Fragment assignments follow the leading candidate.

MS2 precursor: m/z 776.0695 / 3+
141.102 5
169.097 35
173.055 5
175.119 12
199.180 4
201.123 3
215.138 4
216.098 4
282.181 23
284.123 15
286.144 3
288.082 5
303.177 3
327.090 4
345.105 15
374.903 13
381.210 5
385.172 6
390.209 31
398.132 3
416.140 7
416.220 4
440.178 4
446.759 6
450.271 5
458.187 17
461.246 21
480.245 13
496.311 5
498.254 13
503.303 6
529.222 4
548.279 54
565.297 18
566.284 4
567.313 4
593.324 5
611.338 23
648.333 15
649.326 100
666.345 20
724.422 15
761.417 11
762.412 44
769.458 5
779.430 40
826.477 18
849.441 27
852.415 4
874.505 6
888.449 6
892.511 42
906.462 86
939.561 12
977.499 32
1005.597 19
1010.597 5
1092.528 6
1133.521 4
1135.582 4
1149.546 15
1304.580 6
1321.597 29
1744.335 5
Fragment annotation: 175.119 -> y1, 303.177 -> y2, 390.209 -> y3, 461.246 -> y4, 548.279 -> y5, 649.326 -> y6, 762.412 -> y7, 849.441 -> y8, 906.462 -> y9, 977.499 -> y10, 1092.528 -> y11, 1149.546 -> y12, 1321.597 -> y14, 169.097 -> b2, 282.181 -> b3, 450.271 -> b5, 565.297 -> b6, 666.345 -> b7, 779.430 -> b8, 892.511 -> b9, 1005.597 -> b10, 416.220 -> y8-H2O 2+, 888.449 -> y9-H2O, 480.245 -> y10-H2O 2+, 1304.580 -> y14-NH3, 648.333 -> b7-H2O, 761.417 -> b8-H2O, 874.505 -> b9-H2O, 141.102 -> a2, 173.055 -> internal GD, 201.123 -> internal SL, 215.138 -> internal TL, 216.098 -> internal SQ, 284.123 -> internal PAD, 288.082 -> internal DGD, 345.105 -> internal GDGD, 385.172 -> internal PADT, 498.254 -> internal PADTL, 611.338 -> internal PADTLL
Suggested sequence: PALPADTLLLGDGDAGSLTSASQR
P(correct): 0.99
Elemental formula: C98H164N28O37 | Explained intensity: 83% | Backbone bonds with an ion: 20 of 23 | Organism: Homo sapiens | Precursor neutral mass: 2325.187 Da | Order taken from the database: P1-A2, P4-A5, G11-D12

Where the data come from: This one is from Homo sapiens. Fragment ions were generated by HCD.